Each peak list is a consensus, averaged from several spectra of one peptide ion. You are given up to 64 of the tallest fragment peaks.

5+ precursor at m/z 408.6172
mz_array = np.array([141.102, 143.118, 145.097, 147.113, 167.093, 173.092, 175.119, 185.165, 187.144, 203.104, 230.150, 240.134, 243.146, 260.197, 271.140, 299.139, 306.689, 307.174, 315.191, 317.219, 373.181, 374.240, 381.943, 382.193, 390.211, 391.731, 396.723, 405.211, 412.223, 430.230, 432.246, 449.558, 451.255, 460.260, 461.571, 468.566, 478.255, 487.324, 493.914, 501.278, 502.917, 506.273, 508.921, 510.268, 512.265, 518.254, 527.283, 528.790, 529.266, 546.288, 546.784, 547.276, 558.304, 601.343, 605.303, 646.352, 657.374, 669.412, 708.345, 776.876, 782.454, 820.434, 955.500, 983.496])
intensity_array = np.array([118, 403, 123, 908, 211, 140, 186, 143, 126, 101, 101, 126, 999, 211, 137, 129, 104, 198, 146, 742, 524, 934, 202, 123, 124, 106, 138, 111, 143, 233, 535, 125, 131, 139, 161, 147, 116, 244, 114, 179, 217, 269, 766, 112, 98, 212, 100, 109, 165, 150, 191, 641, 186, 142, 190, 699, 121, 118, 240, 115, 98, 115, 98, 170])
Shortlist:
- RTDK[Carbamidomethyl]VYYHHTGHIGGIK (favoured, 80%)
- RTD[Carbamidomethyl]KVYYHHTGHIGGIK (outside chance, 10%)
- [Carbamidomethyl]-RTDKVYYHHTGHIGGIK (outside chance, 10%)
Source protein: Large ribosomal subunit protein uL13 (rplM, P0AA10)
Assigned peaks under the best match: y1+ at 147.113 | y2+ at 260.197 | y3+ at 317.219 | y4+ at 374.240 | y5+ at 487.324 | y8+ at 782.454 | y8++ at 391.731 | y9++ at 460.260 | y9+++ at 307.174 | y10++ at 528.790 | y12+++ at 461.571 | b3+ at 373.181 | b4+ at 558.304 | b5+ at 657.374 | b6+ at 820.434 | b7+ at 983.496 | b11++ at 708.345 | b12++ at 776.876 | b12+++ at 518.254 | y9-H2O++ at 451.255 | b4-NH3++ at 271.140 | a7+ at 955.500 | parent-NH3^5 at 405.211

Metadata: The sample comes from Escherichia coli. The method of fragmentation was HCD.